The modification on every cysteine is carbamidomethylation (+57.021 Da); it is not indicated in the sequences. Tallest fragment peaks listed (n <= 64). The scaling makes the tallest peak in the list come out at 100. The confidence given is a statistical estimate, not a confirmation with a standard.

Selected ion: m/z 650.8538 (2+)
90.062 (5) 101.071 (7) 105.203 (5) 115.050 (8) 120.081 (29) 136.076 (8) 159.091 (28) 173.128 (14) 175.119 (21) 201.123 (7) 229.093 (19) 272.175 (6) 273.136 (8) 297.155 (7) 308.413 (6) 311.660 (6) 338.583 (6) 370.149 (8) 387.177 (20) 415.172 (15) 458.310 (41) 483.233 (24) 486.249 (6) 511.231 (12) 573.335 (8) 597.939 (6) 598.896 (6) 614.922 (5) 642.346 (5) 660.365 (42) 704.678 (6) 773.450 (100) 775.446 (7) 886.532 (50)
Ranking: {"GGNWILSDGLLR": "very strong, 99%"}
Elemental formula: C58H93N17O17
Share of listed intensity explained: 71%
Bond coverage: 8 of 11
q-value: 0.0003
Precursor neutral mass: 1299.693 Da
Residues whose order the peaks leave open: G9-L11
What each peak is: 115.05 b(2) | 159.09 immonium W | 173.13 internal LS-CO | 175.12 y(1) | 201.12 internal LS | 229.09 b(3) | 387.18 a(4) | 415.17 b(4) | 458.31 y(4) | 511.23 b(5)-NH3 | 573.34 y(5) | 642.35 precursor-NH3²⁺ | 660.37 y(6) | 773.45 y(7) | 886.53 y(8)

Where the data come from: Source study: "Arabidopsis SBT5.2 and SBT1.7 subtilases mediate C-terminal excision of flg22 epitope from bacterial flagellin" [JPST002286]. Experimental condition: organism: Arabidopsis thaliana; strain: Columbia; material: native 2D gel piece of submerged culture medium; genotype: wild type; medium: B5 liquid medium with 1% sucrose; extract: in-gel Lys-C/trypsin digest. Peptides were produced with trypsin as the protease. Fragmentation: HCD; instrument: Q Exactive.